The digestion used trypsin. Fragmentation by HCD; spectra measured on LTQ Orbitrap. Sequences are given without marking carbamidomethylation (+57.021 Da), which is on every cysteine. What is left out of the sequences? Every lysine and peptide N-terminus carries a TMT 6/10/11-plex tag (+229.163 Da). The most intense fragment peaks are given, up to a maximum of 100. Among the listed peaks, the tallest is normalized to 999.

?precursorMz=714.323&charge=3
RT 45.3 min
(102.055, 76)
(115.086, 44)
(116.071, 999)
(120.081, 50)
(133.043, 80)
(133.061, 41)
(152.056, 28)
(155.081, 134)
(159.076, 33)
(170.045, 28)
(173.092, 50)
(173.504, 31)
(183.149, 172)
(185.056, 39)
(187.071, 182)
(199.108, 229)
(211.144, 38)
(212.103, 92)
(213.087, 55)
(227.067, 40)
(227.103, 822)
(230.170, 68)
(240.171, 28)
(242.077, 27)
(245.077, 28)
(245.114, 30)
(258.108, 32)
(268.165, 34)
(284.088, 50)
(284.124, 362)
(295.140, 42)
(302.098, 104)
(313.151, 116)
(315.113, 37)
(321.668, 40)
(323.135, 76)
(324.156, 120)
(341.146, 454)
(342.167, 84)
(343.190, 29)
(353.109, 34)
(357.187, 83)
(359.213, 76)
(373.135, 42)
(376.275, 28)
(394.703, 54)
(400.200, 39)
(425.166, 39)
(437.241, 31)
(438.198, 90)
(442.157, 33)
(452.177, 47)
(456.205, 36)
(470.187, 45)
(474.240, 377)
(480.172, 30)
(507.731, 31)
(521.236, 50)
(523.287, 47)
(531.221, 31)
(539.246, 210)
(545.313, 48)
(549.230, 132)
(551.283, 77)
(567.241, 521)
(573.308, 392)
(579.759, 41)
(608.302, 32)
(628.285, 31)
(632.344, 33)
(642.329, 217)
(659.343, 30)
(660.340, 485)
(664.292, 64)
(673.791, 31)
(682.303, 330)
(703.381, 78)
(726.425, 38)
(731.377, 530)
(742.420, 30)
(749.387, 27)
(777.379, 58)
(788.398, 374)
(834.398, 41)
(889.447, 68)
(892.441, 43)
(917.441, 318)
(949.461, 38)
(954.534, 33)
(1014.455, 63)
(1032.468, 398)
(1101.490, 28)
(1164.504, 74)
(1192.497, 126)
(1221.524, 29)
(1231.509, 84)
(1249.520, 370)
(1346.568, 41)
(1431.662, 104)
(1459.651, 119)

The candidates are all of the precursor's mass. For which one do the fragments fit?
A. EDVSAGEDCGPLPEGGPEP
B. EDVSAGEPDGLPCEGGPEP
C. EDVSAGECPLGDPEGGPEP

Option: A; peptide: EDVSAGEDCGPLPEGGPEP. Matched b and y fragment ions: 19 for A, 11 for B and 13 for C.

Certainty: very high
Labelled peaks: Imm-E (102.055) | y1 (116.071) | Imm-C(cam) (133.043) | internal GP (155.081) | internal SA (159.076) | internal PL-CO (183.149) | internal GE (187.071) | internal PL (211.144) | internal GGP (212.103) | internal ED-H2O (227.067) | y2-H2O (227.103) | whole tag (230.170) | internal ED (245.077) | y2 (245.114) | internal AGE (258.108) | internal GPL (268.165) | internal GED-H2O (284.088) | internal PEG (284.124) | internal GED (302.098) | internal CGP (315.113) | y3-H2O (324.156) | internal PEGG (341.146) | y3 (342.167) | b1 (359.213) | internal AGED (373.135) | internal PLPE (437.241) | y5-H2O (438.198) | y5 (456.205) | b2 (474.240) | a3 (545.313) | internal PLPEGG (551.283) | y6-H2O (567.241) | b3 (573.308) | a4 (632.344) | b4-H2O (642.329) | b4 (660.340) | y7-H2O (664.292) | y7 (682.303) | a5 (703.381) | b5 (731.377) | y8-H2O (777.379) | b6 (788.398) | a7 (889.447) | y9 (892.441) | b7 (917.441) | y10 (949.461) | b8-H2O (1014.455) | b8 (1032.468) | a9 (1164.504) | b9 (1192.497) | a10 (1221.524) | b10-H2O (1231.509) | b10 (1249.520) | b11 (1346.568) | a12 (1431.662) | b12 (1459.651)